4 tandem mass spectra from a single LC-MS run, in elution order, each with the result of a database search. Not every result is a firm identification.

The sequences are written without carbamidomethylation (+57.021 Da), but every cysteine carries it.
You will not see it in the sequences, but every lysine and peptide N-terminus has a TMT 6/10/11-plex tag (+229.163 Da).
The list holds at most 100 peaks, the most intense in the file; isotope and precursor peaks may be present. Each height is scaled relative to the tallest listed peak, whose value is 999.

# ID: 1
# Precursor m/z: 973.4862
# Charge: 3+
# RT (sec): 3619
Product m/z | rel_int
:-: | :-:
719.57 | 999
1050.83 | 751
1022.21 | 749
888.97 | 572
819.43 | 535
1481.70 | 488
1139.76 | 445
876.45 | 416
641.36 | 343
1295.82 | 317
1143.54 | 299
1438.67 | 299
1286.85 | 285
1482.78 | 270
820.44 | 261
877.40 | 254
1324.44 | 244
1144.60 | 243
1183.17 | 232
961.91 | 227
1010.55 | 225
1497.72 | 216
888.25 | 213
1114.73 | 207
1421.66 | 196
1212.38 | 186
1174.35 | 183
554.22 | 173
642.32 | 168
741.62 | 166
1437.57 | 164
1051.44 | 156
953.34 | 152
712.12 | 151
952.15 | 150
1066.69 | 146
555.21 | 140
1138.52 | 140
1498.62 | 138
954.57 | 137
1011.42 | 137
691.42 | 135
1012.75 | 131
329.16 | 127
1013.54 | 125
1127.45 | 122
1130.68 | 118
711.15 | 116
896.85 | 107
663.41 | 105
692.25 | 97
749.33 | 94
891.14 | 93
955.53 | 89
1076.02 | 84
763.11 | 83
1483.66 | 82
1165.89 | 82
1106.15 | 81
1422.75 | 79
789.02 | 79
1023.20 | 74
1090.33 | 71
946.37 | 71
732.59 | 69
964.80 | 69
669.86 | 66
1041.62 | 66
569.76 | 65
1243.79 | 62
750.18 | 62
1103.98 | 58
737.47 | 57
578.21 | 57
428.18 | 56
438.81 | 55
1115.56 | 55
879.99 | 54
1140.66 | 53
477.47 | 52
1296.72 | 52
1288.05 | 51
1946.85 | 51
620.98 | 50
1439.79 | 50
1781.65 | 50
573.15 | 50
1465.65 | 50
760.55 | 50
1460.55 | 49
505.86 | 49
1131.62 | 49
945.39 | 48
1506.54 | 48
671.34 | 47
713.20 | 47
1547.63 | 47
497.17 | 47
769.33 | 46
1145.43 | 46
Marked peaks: 329.16 -> y3, 477.47 -> y11²⁺, 497.17 -> y5, 505.86 -> y12²⁺, 554.22 -> y6, 569.76 -> y13²⁺, 578.21 -> b4, 641.36 -> y7, 642.32 -> y7 M+1, 691.42 -> b5, 719.57 -> y16²⁺, 763.11 -> y17²⁺, 769.33 -> y9, 789.02 -> b15-H2O²⁺, 819.43 -> b6, 820.44 -> b6 M+1, 876.45 -> b7, 877.40 -> b7 M+1, 888.25 -> y20²⁺, 891.14 -> b17²⁺, 953.34 -> y11, 1010.55 -> y12, 1011.42 -> y12 M+1, 1022.21 -> y23²⁺, 1041.62 -> y24-H2O²⁺, 1050.83 -> y24²⁺, 1066.69 -> b21-H2O²⁺, 1076.02 -> b21²⁺, 1103.98 -> b22²⁺, 1114.73 -> y25²⁺, 1130.68 -> b23-H2O²⁺, 1138.52 -> y13, 1139.76 -> b23²⁺, 1143.54 -> b10, 1144.60 -> b10 M+1, 1183.17 -> b24²⁺, 1286.85 -> b27-H2O²⁺, 1295.82 -> b27²⁺, 1324.44 -> b28²⁺ or y15, 1437.57 -> y16, 1481.70 -> b14, 1482.78 -> b14 M+1
Shortlist:
1. GFSGLQGPP[+15.9949]GPPGSP[+15.9949]GEQGPSGASGPAGPR	0.35
2. GFSGLQGPP[+15.9949]GPP[+15.9949]GSPGEQGPSGASGPAGPR	0.30
These differ only in where the modification sits.

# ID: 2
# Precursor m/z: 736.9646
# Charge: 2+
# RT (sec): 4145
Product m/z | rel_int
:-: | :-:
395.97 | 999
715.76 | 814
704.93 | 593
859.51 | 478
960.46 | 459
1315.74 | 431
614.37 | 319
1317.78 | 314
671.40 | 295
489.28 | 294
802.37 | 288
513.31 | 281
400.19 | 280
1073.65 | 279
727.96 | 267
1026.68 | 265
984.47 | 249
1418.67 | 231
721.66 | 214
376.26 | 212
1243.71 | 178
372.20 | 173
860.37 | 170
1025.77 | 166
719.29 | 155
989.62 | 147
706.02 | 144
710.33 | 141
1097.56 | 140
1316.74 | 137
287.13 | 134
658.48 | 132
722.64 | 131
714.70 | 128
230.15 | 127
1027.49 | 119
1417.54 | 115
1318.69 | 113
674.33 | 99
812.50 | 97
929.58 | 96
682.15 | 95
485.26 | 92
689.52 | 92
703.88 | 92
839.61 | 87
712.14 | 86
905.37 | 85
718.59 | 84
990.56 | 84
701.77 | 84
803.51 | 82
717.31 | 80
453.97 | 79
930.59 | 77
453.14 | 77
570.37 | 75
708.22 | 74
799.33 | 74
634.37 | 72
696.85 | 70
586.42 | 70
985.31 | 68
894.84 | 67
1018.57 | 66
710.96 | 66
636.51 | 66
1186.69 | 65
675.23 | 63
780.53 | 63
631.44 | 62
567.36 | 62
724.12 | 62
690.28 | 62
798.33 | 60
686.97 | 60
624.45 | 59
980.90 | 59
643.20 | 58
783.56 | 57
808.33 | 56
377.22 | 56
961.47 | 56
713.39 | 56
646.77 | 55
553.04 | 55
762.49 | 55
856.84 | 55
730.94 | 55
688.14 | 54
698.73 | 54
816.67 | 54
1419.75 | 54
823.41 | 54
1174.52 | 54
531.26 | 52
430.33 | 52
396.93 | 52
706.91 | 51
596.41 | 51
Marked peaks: 287.13 -> b1, 372.20 -> a2, 376.26 -> y1, 377.22 -> y1 M+1, 400.19 -> b2, 430.33 -> y6²⁺, 485.26 -> a3, 489.28 -> y2, 513.31 -> b3, 586.42 -> a4, 596.41 -> b4-H2O, 614.37 -> b4, 671.40 -> b5, 727.96 -> precursor-H2O²⁺, 802.37 -> y5, 803.51 -> y5 M+1, 859.51 -> y6, 860.37 -> y6 M+1, 960.46 -> y7, 961.47 -> y7 M+1, 984.47 -> b8, 985.31 -> b8 M+1, 1073.65 -> y8, 1097.56 -> b9, 1186.69 -> y9
Shortlist:
1. GLLTGPSQ[+0.9840]LK	0.90
Modified residues: deamidation on Q8
Chemical formula: C61[13C]8H119N13[15N]2O19
Bonds covered: 7 of 9
From protein: Phosphoglucomutase-like protein 5 (PGM5, Q15124)
Organism: Homo sapiens

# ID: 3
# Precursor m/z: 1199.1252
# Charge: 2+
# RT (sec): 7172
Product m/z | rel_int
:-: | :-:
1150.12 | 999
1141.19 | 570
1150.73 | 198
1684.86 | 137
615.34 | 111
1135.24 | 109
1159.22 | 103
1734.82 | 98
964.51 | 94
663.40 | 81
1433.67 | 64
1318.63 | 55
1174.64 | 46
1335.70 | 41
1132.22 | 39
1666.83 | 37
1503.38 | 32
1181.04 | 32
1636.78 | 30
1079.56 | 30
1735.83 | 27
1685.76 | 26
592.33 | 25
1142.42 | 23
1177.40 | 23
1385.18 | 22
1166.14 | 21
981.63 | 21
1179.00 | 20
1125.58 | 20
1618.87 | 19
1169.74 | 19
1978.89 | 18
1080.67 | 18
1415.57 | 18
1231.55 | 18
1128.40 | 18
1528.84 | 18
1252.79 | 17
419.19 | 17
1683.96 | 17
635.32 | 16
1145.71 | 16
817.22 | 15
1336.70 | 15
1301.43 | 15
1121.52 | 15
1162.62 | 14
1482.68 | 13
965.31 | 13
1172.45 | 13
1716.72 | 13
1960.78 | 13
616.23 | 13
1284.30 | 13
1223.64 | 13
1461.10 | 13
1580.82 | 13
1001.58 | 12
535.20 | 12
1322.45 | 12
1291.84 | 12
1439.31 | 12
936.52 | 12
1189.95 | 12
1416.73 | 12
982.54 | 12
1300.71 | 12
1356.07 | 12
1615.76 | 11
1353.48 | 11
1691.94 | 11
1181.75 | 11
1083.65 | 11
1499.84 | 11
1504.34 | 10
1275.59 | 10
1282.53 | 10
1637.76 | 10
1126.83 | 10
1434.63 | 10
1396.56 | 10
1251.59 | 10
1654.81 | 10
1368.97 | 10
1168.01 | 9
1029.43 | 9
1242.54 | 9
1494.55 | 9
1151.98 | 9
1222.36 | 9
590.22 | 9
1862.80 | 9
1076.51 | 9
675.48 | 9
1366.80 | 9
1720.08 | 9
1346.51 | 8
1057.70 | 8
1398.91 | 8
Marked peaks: 592.33 -> b4, 615.34 -> y5, 616.23 -> y5 M+1, 663.40 -> b5, 964.51 -> b8, 981.63 -> y9-H3PO4, 1079.56 -> y9, 1080.67 -> y9 M+1, 1125.58 -> y11-H3PO4, 1150.12 -> precursor-H3PO4²⁺, 1174.64 -> b10, 1335.70 -> y13-H3PO4, 1433.67 -> y13, 1434.63 -> y13 M+1, 1636.78 -> y16-H3PO4, 1684.86 -> b16-H3PO4, 1685.76 -> b16-H3PO4 M+1, 1734.82 -> y16, 1735.83 -> y16 M+1
Shortlist:
1. TFGGAPGFPLGSPLSS[+79.9663]PVFPR	0.95
Modified residues: phosphorylation on S16
Chemical formula: C107[13C]4H167N25[15N]O31P
Bonds covered: 6 of 20
From protein: Desmin (DES, P17661)
Organism: Homo sapiens

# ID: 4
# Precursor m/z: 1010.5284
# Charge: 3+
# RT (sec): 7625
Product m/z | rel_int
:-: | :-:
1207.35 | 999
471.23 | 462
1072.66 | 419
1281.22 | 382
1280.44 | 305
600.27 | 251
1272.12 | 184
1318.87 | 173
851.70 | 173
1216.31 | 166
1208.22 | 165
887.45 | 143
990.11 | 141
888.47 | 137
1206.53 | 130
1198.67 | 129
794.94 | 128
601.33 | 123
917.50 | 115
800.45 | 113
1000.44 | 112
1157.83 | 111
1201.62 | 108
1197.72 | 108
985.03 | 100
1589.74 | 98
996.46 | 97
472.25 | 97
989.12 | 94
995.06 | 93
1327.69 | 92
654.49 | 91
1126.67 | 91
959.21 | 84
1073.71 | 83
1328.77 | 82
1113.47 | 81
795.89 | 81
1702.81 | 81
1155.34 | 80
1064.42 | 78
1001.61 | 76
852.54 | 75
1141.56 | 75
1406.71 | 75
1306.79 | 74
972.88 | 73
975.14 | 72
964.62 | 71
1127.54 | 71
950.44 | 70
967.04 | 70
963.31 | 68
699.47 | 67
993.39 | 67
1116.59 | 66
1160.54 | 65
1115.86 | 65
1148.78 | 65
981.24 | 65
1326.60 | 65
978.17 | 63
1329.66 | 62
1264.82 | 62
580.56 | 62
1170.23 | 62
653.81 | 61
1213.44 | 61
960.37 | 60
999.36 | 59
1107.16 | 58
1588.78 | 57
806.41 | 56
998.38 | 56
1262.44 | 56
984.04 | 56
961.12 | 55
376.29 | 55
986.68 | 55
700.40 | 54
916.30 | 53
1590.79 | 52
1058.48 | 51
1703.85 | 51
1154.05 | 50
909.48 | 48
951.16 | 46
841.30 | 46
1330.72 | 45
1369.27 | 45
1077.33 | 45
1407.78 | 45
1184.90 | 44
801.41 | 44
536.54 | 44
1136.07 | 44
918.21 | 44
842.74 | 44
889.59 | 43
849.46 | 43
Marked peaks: 471.23 -> y4, 472.25 -> y4 M+1, 600.27 -> y5, 601.33 -> y5 M+1, 699.47 -> y6, 794.94 -> y14²⁺ or b12²⁺, 800.45 -> y7, 801.41 -> y7 M+1, 849.46 -> b6, 851.70 -> b13²⁺ or y15²⁺, 887.45 -> y8, 959.21 -> b15²⁺, 964.62 -> b7, 1000.44 -> y9, 1001.61 -> y9 M+1, 1113.47 -> y10, 1126.67 -> y20²⁺, 1170.23 -> y21²⁺, 1198.67 -> b9, 1206.53 -> b20-H2O²⁺, 1280.44 -> b21²⁺, 1327.69 -> b10, 1702.81 -> y15, 1703.85 -> y15 M+1
Shortlist:
1. VFQSSAN[+0.9840]YAENFIQSIISTVEPAQR	0.50
2. VFQSSANYAEN[+0.9840]FIQSIISTVEPAQR	0.35
These differ only in where the modification sits.
From protein: Phosphoglucomutase-1 (PGM1, P36871)
Organism: Homo sapiens

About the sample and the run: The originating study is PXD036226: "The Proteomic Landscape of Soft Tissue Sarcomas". Sample source (organism): Homo sapiens. Proteomic profiling of formalin-fixed paraffin-embedded tumour specimens from 321 soft tissue sarcoma patients across 11 histological subtypes, to find molecular subgroups and prognostic signatures. Samples were multiplexed with TMT 11-plex alongside a pooled reference channel and fractionated, so each run holds a mix of patients. Conditions of this sample: material: formalin-fixed paraffin-embedded tumour tissue; clinical group: soft tissue sarcoma; mixed: 10 sarcoma patient samples plus pooled reference; fraction: high-pH fraction 05. enzyme=trypsin. MS instrument: Orbitrap Fusion Lumos | fragmentation: CID. Expect fragment mass errors of up to 0.5 m/z.